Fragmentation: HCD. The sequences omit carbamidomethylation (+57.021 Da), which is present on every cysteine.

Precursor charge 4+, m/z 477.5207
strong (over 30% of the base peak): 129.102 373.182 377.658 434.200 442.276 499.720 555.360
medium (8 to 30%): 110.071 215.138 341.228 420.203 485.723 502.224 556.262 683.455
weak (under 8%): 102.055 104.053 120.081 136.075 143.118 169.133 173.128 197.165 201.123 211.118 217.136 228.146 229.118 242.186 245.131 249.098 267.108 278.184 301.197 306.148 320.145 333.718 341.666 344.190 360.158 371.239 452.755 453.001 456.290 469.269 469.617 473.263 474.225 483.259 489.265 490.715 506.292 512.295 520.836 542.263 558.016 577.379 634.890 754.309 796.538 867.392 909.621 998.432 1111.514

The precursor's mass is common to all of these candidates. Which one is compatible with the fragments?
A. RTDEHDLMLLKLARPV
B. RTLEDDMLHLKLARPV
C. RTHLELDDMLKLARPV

A
Counting the matched b and y ions gives 24 for A, 10 for B and 10 for C.

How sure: 99%
What each peak is: {"434.200": "b7^2", "555.360": "y5", "377.658": "b6^2", "499.720": "b8^2", "442.276": "y4", "373.182": "b3", "110.071": "imm(H)", "683.455": "y6", "502.224": "b4", "556.262": "b9^2", "215.138": "y2", "341.228": "internal-LAR", "320.145": "b5^2", "634.890": "y11^2", "998.432": "b8", "242.186": "internal-LK", "104.053": "imm(M)", "796.538": "y7", "754.309": "b6", "371.239": "y3", "360.158": "internal-DLM", "229.118": "internal-DL", "473.263": "precursor-17^4", "333.718": "y6-17^2", "201.123": "internal-DL-28", "278.184": "y5^2", "867.392": "b7", "1111.514": "b9", "102.055": "imm(E)", "245.131": "internal-LM", "228.146": "internal-AR", "512.295": "y13^3", "217.136": "internal-LM-28", "577.379": "y10^2", "520.836": "y9^2", "490.715": "b8-18^2", "249.098": "internal-EH-18", "489.265": "b12^3", "267.108": "internal-EH", "909.621": "y8"}